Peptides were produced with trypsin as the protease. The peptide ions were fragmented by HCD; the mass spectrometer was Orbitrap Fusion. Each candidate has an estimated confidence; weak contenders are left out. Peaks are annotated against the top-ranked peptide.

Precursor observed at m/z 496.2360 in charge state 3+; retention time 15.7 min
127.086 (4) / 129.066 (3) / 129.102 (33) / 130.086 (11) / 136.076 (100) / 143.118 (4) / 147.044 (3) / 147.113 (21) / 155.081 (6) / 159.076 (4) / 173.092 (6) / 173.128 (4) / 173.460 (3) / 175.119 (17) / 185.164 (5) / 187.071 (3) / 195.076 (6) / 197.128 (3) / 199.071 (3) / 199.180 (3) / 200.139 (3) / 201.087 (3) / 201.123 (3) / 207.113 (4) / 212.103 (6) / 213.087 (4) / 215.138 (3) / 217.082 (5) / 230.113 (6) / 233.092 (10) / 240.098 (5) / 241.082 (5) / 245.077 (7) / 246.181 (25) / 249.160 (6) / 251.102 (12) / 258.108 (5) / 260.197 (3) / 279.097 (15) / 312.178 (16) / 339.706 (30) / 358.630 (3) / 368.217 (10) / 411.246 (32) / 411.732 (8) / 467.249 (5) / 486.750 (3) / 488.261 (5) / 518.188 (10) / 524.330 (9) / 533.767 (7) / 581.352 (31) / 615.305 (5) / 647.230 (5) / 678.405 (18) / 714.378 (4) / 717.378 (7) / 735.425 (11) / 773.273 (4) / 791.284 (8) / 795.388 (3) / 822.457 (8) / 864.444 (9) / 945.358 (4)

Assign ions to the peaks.
175.119 is y1 +R, 312.178 is y2 +H, 411.246 is y3 +V, 524.330 is y4 +I, 822.457 is y8, 411.732 is y8²⁺, 533.767 is y10²⁺ +DE, 615.305 is y11²⁺ +Y, 258.108 is b2 +QE, 467.249 is y9-H2O²⁺, 240.098 is b2-H2O, 241.082 is b2-NH3, 518.188 is b4-H2O, 647.230 is b5-H2O, 945.358 is b9-H2O, 230.113 is a2, 212.103 is internal GGP, 136.076 is immonium Y

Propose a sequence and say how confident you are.
QEYDEGGPSIVHR
Posterior probability: 99%
Also possible: nothing close

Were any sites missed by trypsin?
Zero missed sites.

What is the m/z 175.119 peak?
The m/z 175.119 peak is y1, meaning the last residue (R), charge 1+.

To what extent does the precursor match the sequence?
theoretical_mz=496.2355; error=+0.9 ppm.

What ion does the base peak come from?
Peak at m/z 136.076, assigned immonium Y: the immonium ion of tyrosine.